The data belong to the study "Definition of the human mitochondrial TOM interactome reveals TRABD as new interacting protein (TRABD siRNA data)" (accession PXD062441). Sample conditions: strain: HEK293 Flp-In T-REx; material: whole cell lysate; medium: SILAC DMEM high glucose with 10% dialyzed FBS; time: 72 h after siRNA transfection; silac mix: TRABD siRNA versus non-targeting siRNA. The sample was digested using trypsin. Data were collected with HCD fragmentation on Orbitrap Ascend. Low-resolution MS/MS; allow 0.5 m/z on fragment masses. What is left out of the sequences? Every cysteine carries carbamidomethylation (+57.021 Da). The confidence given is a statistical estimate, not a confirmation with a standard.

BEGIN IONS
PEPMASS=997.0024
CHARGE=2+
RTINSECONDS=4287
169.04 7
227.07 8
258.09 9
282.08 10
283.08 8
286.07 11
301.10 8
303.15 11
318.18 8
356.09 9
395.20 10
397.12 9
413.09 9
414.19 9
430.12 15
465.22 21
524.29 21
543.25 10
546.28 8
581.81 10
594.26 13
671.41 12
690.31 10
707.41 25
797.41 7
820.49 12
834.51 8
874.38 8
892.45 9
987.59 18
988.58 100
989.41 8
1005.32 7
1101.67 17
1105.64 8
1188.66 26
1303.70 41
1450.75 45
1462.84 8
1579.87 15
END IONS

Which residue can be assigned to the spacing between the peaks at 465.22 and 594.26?
Subtraction gives 129.04, which matches the residue mass of glutamate (E) (129.04).

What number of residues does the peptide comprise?
Length: 17 residues.

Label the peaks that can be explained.
a3 = 258.09 | b3 = 286.07 | y2-NH3 = 301.10 | y2 = 318.18 | b4-NH3 = 397.12 | b4 = 414.19 | y3 = 465.22 | b5 = 543.25 | y4 = 594.26 | b6 = 690.31 | y5 = 707.41 | y6 = 820.49 | b8-H2O = 874.38 | b8 = 892.45 | y8 = 988.58 | y8 13C = 989.41 | b9 = 1005.32 | y9 = 1101.67 | y10 = 1188.66 | y11 = 1303.70 | y12 = 1450.75 | y13 = 1579.87

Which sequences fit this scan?
IGDQEFDSLPALLEFYK[Label:13C(6)15N(2)] [firm]